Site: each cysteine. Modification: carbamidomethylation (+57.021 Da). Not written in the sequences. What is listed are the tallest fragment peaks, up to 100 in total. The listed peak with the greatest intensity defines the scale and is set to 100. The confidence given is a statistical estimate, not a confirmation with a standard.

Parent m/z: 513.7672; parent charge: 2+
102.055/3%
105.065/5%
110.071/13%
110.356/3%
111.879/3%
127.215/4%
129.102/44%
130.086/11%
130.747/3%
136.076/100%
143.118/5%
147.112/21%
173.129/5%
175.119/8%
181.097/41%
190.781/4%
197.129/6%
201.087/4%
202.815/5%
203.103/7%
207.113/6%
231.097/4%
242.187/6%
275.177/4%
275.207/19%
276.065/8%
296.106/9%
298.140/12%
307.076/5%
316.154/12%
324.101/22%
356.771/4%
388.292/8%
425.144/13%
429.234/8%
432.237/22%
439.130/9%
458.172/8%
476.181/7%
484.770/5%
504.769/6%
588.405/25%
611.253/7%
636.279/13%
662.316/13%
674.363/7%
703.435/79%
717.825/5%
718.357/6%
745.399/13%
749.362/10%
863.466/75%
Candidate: YCDSLLKK
P(correct): 0.99
PTMs: only the fixed ones
Theoretical neutral mass: 1025.5216 Da
Error: -1.7 ppm
Intensity explained: 64%
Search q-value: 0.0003
From protein: Cullin-1 (CUL1, Q13616)
Residues: 425-432
Interpreted peaks: 129.102 (y1-H2O), 130.086 (y1-NH3), 136.076 (immonium Y), 147.112 (y1), 242.187 (internal LK), 275.207 (y2), 276.065 (internal CD), 296.106 (a2), 324.101 (b2), 388.292 (y3), 429.234 (internal DSLL), 432.237 (y7^2), 439.130 (b3), 476.181 (internal CDSL), 588.405 (y5), 703.435 (y6), 863.466 (y7)

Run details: The sample was prepared from Homo sapiens. Conditions of this sample: strain: HEK293T; material: cell lysate immunoprecipitate; genotype: Flag-DCLK1 overexpression; extract: co-immunoprecipitation. Protease for the digest: trypsin. MS2 spectra: HCD, acquired on Q Exactive Plus.